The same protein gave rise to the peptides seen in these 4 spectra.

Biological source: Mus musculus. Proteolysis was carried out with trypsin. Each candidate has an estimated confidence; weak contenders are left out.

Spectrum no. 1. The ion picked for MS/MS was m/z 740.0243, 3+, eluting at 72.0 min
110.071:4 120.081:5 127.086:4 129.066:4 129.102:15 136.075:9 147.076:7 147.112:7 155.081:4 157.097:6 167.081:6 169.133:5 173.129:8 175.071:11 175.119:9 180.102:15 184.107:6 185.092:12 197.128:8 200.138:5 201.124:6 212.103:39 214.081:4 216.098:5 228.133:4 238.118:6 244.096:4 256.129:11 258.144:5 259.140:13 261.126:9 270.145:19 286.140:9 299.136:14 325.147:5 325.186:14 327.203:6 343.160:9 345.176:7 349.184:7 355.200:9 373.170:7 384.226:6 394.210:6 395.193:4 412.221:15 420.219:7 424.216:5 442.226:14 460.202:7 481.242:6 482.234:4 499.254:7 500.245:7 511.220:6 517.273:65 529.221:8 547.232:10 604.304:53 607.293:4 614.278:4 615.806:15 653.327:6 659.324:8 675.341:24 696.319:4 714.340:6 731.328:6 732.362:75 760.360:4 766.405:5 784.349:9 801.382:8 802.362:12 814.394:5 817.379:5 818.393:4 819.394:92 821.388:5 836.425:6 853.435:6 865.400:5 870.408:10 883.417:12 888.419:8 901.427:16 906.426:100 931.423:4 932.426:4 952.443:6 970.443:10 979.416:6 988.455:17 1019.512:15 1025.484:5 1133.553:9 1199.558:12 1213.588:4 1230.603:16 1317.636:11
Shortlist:
* SSLGDSPSAVSPNLSSGASPASSR (confidence 99%)
Ions assigned: y10 = 906.43, y9 = 819.39, y8 = 732.36, y5 = 517.27, y6 = 604.30, int. PN = 212.10, y7 = 675.34, b3-H2O = 270.15, b11 = 988.46, b10 = 901.43, y13 = 1230.60, y11 = 1019.51, y13^2 = 615.81, int. SPNL = 412.22, int. PSAVS = 442.23, int. SPN = 299.14, int. PNL = 325.19, y5^2 = 259.14, b13 = 1199.56, int. SP = 185.09, b9 = 802.36, b10-H2O = 883.42, y14 = 1317.64, b2 = 175.07, int. PSA = 256.13, b11-H2O = 970.44, b6 = 547.23, int. LGD = 286.14, int. SPSA = 343.16, y1 = 175.12, int. PSAV = 355.20, b9-H2O = 784.35, y12 = 1133.55, y14^2 = 659.32, y9-H2O = 801.38, int. SL-CO = 173.13, y10-H2O = 888.42, b6-H2O = 529.22, int. PNLSS = 499.25, y4 = 420.22, y5-NH3 = 500.25, b5 = 460.20, int. SLGD = 373.17, a2 = 147.08, b4 = 345.18, y3 = 349.18, int. PSA-H2O = 238.12, int. SP-H2O = 167.08, int. SL = 201.12, int. PN-CO = 184.11, int. SP-CO = 157.10, b8 = 731.33, y18^2 = 836.43, int. SGA = 216.10, int. NL-CO = 200.14, int. SLG = 258.14, int. GA = 129.07, int. NL = 228.13, y13-NH3 = 1213.59, y13-NH3^2 = 607.29

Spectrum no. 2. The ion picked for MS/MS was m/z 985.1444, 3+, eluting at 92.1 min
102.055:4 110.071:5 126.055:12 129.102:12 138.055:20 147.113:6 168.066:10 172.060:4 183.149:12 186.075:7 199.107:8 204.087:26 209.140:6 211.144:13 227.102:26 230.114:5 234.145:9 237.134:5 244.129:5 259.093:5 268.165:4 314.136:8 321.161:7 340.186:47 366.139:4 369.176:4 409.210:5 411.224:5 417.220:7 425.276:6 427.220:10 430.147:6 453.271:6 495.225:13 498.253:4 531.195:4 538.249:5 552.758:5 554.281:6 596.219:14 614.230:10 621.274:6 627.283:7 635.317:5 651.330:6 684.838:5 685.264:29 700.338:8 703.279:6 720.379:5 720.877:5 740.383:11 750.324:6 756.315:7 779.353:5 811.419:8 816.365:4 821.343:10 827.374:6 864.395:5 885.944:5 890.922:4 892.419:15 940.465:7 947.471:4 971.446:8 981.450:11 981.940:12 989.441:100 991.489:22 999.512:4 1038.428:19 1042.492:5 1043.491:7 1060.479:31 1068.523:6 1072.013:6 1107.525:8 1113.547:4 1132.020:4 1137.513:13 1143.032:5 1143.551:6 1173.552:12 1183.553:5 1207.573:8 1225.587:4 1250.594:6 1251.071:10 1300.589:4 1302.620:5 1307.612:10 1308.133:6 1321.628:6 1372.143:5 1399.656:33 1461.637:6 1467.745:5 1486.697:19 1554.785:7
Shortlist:
* LPELSEAAEQDKGVSPELAPAAEEEESK (confidence 99%)
Ions assigned: y9 = 989.44, b3 = 340.19, y13 = 1399.66, y10 = 1060.48, int. PE = 227.10, y14 = 1486.70, y9^2 = 495.23, b2 = 211.14, a2 = 183.15, y1-H2O = 129.10, y11 = 1173.55, b7 = 740.38, y24^2 = 1251.07, y7 = 821.34, y25^2 = 1307.61, int. PELS = 427.22, y2 = 234.15, y9-H2O = 971.45, b8 = 811.42, int. PE-CO = 199.11, y23^2 = 1207.57, y13^2 = 700.34, y21^2 = 1107.53, int. SPE = 314.14, b15 = 1554.79, b9 = 940.47, b10 = 1068.52, y6 = 750.32, y20^2 = 1072.01, b4 = 453.27, b6-H2O = 651.33, y5 = 621.27, y1 = 147.11, a4 = 425.28, y26^2 = 1372.14, int. DK = 244.13, b11 = 1183.55, y12 = 1302.62, b14 = 1467.75, int. PELA = 411.22, int. EE = 259.09, b13^2 = 684.84, y17^2 = 885.94, y22^2 = 1143.03, immonium E = 102.06, b18^2 = 947.47, int. PAAE = 369.18, b17^2 = 890.92

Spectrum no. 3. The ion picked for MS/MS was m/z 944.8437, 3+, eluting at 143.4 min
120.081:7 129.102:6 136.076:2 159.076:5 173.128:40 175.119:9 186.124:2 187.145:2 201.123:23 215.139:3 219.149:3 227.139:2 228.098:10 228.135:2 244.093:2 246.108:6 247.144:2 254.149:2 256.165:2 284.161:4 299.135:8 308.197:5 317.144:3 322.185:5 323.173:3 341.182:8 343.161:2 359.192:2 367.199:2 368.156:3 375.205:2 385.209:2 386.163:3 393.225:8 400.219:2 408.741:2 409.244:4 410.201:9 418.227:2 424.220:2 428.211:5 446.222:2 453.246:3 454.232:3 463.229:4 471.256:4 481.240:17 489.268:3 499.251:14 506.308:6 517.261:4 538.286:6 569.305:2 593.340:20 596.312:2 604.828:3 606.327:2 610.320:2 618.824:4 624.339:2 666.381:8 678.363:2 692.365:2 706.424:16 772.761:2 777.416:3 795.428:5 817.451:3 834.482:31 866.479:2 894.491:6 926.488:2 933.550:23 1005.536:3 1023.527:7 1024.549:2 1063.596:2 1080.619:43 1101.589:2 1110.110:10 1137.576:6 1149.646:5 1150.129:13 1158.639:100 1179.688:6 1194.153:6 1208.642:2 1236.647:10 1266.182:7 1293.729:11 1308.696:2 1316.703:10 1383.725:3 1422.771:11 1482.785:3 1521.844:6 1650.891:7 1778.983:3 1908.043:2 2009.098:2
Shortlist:
* SLTGSAPPLTEKEVENVFVQLSLAFR (confidence 99%)
Ions assigned: y20^2 = 1158.64, y9 = 1080.62, a2 = 173.13, y7 = 834.48, b2 = 201.12, y8 = 933.55, y5 = 593.34, y6 = 706.42, b6-H2O = 499.25, y20-NH3^2 = 1150.13, y12 = 1422.77, y11 = 1293.73, y19^2 = 1110.11, int. TGS-H2O = 228.10, y24^2 = 1316.70, y1 = 175.12, int. PPLTEK = 666.38, b4-H2O = 341.18, y3 = 393.23, y14 = 1650.89, immonium F = 120.08, y23^2 = 1266.18, y4 = 506.31, y21^2 = 1194.15, y10 = 1179.69, int. PPLTE = 538.29, y13 = 1521.84, int. TGS = 246.11, b5-H2O = 428.21, y2 = 322.19, int. TG = 159.08, int. PPL = 308.20, int. PPLT = 409.24, b6 = 517.26, b3-H2O = 284.16, y15 = 1778.98, y7-NH3 = 817.45, int. VF-CO = 219.15, a6 = 489.27, int. TGSA = 317.14, int. LT = 215.14, b5 = 446.22, b4 = 359.19, int. VF = 247.14, int. VEN = 343.16, y19-NH3^2 = 1101.59, int. VQ = 228.14, int. EN = 244.09, y7-H2O^2 = 408.74, int. FVQ = 375.21, a5 = 418.23, int. LT-CO = 187.15, y9-NH3 = 1063.60

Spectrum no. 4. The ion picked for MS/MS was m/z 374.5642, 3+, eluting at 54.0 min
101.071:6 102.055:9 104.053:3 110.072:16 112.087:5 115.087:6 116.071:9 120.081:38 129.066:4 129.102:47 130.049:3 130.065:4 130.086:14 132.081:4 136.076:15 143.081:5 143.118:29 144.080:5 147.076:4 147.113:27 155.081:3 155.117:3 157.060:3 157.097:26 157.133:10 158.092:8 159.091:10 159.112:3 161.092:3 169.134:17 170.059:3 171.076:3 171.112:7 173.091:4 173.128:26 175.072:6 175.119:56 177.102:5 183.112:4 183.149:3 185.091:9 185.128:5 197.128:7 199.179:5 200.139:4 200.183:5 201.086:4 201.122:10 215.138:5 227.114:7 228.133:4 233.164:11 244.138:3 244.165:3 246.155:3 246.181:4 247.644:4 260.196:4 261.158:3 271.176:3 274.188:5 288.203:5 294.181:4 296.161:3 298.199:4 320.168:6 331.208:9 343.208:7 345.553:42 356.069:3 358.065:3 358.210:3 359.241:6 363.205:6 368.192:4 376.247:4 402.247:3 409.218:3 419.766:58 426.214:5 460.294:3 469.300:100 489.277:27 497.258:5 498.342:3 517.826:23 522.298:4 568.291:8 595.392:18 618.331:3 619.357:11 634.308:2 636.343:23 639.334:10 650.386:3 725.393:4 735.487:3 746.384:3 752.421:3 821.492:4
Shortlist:
* SPVSRPPLIR (confidence 99%)
Ions assigned: y8^2 = 469.30, y7^2 = 419.77, y1 = 175.12, y9^3 = 345.55, a2 = 157.10, y9^2 = 517.83, y5 = 595.39, b2 = 185.09, y1-NH3 = 158.09, int. VSR = 343.21, immonium R-NH3 = 112.09, y2 = 288.20, y5^2 = 298.20, y6^2 = 376.25, y7-NH3 = 821.49, y2-NH3 = 271.18, y8-H2O^2 = 460.29, y4 = 498.34

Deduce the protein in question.
Inositol 1,4,5-triphosphate receptor associated 1 (Irag1, Q9WUX5).

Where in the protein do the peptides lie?
SSLGDSPSAVSPNLSSGASPASSR (171-194), SPVSRPPLIR (370-379), LPELSEAAEQDKGVSPELAPAAEEEESK (457-484), SLTGSAPPLTEKEVENVFVQLSLAFR (506-531).

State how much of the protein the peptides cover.
In residues: 88 of 899, or 10%.